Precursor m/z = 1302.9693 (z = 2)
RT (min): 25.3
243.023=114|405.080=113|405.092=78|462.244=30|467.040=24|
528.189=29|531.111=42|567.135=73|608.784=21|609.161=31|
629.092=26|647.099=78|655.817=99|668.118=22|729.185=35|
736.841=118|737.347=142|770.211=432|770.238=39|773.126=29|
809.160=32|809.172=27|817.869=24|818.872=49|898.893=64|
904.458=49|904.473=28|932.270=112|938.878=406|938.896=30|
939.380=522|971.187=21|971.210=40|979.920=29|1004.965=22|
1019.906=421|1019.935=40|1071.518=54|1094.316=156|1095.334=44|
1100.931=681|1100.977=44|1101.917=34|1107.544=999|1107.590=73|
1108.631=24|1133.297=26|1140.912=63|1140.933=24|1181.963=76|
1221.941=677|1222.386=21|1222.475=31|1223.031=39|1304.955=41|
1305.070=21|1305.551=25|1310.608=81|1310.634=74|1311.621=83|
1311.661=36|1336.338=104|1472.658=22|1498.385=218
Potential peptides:
  EC[+57.0215]DHS[+79.9663]QT[+79.9663]DSLEDEEIEAFYK (0.25)
  EC[+57.0215]DHS[+79.9663]QTDS[+79.9663]LEDEEIEAFYK (0.20)
  EC[+57.0215]DHSQT[+79.9663]DS[+79.9663]LEDEEIEAFYK (0.05)
  EC[+57.0215]DHSQTDS[+79.9663]LEDEEIEAFY[+79.9663]K (0.05)
  other (0.45)
The fragments leave the site open.
Precursor neutral mass: 2603.924 Da
Fragment assignments, taking the likeliest candidate: y12 1472.66, y12++ 736.84, y17++ 1100.93, y12++ M+1 737.35

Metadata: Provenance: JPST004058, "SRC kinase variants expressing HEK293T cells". Organism of origin: Homo sapiens. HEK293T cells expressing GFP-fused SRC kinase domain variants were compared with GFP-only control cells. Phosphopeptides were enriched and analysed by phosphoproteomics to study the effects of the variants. The sample: strain: HEK293T; material: cell lysate; extract: TiO2 phosphopeptide enrichment; genotype: GFP only (control). Proteins were digested with trypsin.